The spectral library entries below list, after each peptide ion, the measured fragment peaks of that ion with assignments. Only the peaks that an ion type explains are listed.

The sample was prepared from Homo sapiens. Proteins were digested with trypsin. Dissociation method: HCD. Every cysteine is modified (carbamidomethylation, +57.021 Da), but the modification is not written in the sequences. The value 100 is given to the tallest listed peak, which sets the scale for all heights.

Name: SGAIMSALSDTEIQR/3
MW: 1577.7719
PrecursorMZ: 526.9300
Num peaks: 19
145.061 11 b2
175.119 13 y1
216.098 36 b3
272.106 6 MSA-18 internal
286.153 8 y2-17
290.117 8 MSA internal
301.186 13 a4
303.177 27 y2
329.182 13 b4
415.706 8 y7-18^2
416.262 57 y3
545.308 41 y4
600.280 11 b7-18
618.290 11 b7
646.352 61 y5
761.378 39 y6
830.398 29 y7-18
831.389 8 y7-17
848.411 100 y7
Est. probability: 90%

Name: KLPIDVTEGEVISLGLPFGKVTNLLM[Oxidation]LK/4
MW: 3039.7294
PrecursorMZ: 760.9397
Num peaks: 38
102.055 21 Imm-E
120.081 35 Imm-F
129.102 100 y1-18
130.086 9 y1-17
147.112 18 y1
242.186 12 b2
258.145 58 SLG internal
260.196 16 y2
302.150 10 PFG internal
326.171 27 PID internal
343.234 23 y3-64
371.229 16 ISLG internal
407.232 18 y3
425.238 17 PIDV internal
430.244 23 PFGK internal
520.318 8 y4
529.313 11 PFGKV internal
567.346 13 b5
656.904 35 y12-64^2
666.423 9 b6
688.900 62 y12^2
773.954 14 y14^2
774.460 18 y14^2+i
784.497 15 y7-64
848.492 21 y7
874.010 10 y16^2
874.513 14 y16^2+i
883.564 16 y8-64
896.512 8 b8
947.556 14 y8
953.528 13 b9
1054.583 12 a10
1068.681 12 y10-64
1082.574 55 b10
1132.678 14 y10
1181.643 29 b11
1312.791 16 y12-64
1376.792 18 y12
Est. probability: 99%